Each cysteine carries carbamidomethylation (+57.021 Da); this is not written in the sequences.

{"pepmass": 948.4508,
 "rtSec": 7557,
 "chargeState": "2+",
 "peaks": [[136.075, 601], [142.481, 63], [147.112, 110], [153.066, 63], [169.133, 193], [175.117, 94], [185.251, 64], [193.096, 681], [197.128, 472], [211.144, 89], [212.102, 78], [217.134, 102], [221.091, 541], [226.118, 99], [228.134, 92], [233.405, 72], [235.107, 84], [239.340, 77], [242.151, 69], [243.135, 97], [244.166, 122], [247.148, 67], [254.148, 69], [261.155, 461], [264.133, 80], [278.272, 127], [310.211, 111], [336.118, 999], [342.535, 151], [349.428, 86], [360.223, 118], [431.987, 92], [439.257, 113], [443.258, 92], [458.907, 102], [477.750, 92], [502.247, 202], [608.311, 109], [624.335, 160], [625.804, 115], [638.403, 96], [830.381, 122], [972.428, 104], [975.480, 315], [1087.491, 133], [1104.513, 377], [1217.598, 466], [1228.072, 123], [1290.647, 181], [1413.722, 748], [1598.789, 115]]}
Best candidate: GYDFPVLESYTTYVNK
Estimated confidence: probable, 90%
Could also be: -
Modifications: none | Formula: C89H126N18O28 | Monoisotopic mass: 1894.8989 Da | Precursor mass error: -6.2 ppm | Organism: Mytilus edulis | Stretches of unproven order: G1-Y2, P5-V6, S9-T11, T12-Y13
Peak annotations:
136.075,imm. Y
147.112,y1+
169.133,int. PV-CO
193.096,a2+
197.128,int. PV
221.091,b2+
243.135,int. LE
261.155,y2+
310.211,int. PVL
336.118,b3+
360.223,y3+
439.257,int. PVLE
624.335,y5+
975.480,y8+
1087.491,y9-NH3+
1104.513,y9+
1217.598,y10+
1413.722,y12+

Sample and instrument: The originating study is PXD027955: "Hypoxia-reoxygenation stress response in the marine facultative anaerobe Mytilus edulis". The sample comes from Mytilus edulis. The protein sample was treated with trypsin for digestion. Mass spectrometer: Q Exactive.